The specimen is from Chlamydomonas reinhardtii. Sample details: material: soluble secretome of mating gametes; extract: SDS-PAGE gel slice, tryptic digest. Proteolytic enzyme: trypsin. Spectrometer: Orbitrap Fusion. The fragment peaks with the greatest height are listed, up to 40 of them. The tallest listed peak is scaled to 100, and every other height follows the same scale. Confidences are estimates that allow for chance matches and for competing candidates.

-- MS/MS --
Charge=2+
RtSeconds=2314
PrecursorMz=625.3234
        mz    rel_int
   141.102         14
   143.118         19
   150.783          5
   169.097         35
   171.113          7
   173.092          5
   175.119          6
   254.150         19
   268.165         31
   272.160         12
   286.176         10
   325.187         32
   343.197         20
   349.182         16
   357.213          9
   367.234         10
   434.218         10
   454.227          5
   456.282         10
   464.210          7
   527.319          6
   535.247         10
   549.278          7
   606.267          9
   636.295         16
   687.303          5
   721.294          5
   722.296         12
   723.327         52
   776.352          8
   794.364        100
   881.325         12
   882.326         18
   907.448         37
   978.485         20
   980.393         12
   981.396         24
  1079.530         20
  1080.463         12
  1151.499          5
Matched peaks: 143.118 a2, 171.113 b2, 173.092 internal TA, 175.119 y1, 254.150 b3-H2O, 268.165 internal TAI-H2O, 272.160 b3, 286.176 internal TAI, 325.187 b4-H2O, 343.197 b4, 349.182 y3, 357.213 internal TAIA, 454.227 y9 2+, 456.282 b5, 464.210 y4, 527.319 b6, 535.247 y5, 636.295 y6, 723.327 y7, 776.352 y8-H2O, 794.364 y8, 907.448 y9, 978.485 y10, 1079.530 y11
Rank 1: AVTAIASTADSSR
How sure: secure, 99%
Molecular formula: C50H88N16O21
Calculated mass: 1248.6310 Da
Precursor mass error: +1.0 ppm
Intensity explained: 71%
Measured neutral mass: 1248.632 Da
Residues the ladder does not order: A1-V2